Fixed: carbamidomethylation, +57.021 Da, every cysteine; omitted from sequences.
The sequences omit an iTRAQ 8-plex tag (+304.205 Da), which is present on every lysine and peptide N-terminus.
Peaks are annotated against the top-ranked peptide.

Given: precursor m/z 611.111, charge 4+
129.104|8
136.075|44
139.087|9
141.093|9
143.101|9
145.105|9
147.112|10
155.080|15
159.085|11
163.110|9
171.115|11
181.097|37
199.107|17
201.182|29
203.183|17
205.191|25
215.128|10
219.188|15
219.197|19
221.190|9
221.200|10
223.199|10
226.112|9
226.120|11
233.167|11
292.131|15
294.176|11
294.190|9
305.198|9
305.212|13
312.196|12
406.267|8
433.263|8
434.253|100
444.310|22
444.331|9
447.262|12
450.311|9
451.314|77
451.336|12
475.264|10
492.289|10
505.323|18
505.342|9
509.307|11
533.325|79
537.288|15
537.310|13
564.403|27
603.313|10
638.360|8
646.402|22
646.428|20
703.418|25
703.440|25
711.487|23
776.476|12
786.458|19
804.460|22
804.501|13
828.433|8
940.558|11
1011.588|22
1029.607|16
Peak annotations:
y1 +K 451.314
y2 +I 564.403
b1 +E 434.253
b2 +V 533.325
b3 +L 646.402
b4 +G 703.440
b8 1029.607
b5-H2O 786.458
b7-H2O 940.558
b8-H2O 1011.588
a1 406.267
a2 505.323
PG internal 155.080
TP-H2O internal 181.097
TP internal 199.107
PGA internal 226.120
YQ internal 292.131
PTLYQ internal 603.313
Imm-Y 136.075
whole tag 305.212
Candidate sequences: {"EVLGTPGAPTLYQVFIK": "probable"}
Formula: C101[13C]14H185N25[15N]2O30; Calculated monoisotopic mass: 2440.4191 Da; Explained intensity: 51%; Protein match: Vav guanine nucleotide exchange factor 1 (VAV1, A0ABI8AQY7); Protein's organism: Felis catus; Residues whose order the peaks leave open: T5-A8, P9-F15

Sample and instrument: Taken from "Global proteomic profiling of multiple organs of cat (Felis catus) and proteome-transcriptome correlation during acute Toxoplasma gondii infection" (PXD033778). Organism: Felis catus. Sample details: time: 7 days post-infection. Proteolysis: trypsin. Data acquired on TripleTOF 5600.